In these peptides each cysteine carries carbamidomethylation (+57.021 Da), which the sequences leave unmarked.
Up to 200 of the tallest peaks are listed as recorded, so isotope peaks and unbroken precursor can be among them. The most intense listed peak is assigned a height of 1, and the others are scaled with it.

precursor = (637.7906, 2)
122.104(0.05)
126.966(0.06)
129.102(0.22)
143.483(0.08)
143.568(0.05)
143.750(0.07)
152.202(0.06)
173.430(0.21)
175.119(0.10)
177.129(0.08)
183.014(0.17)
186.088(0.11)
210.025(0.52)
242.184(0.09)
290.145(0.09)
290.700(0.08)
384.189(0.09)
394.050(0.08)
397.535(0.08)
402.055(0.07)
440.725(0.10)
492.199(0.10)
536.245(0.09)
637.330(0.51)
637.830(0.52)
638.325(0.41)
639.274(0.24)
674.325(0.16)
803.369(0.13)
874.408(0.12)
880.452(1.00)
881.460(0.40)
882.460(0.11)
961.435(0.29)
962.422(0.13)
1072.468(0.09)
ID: GQQSAEEENFK[Label:13C(6)15N(2)] [very strong, 99%]
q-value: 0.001 | Source protein: Mortality factor 4-like protein 2 (MORF4L2, Q15014) | Position in protein: 12-22 | Organism: Homo sapiens | Precursor neutral mass: 1273.567 Da | Residues whose order the peaks leave open: G1-Q2, E7-K11
Peak assignments: {"674.33": "y5", "803.37": "y6", "874.41": "y7", "961.44": "y8", "186.09": "b2", "1072.47": "y9-NH3", "536.25": "y9-H2O(2+)"}

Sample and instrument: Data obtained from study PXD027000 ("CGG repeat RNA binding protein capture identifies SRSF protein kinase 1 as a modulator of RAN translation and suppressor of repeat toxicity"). Taxonomy: Homo sapiens. Recorded for this sample: strain: HEK293T; material: cells; extract: FLAG pull-down of PP7-tagged RNA. Proteolysis: trypsin. Which instrument and fragmentation? Orbitrap Fusion and HCD.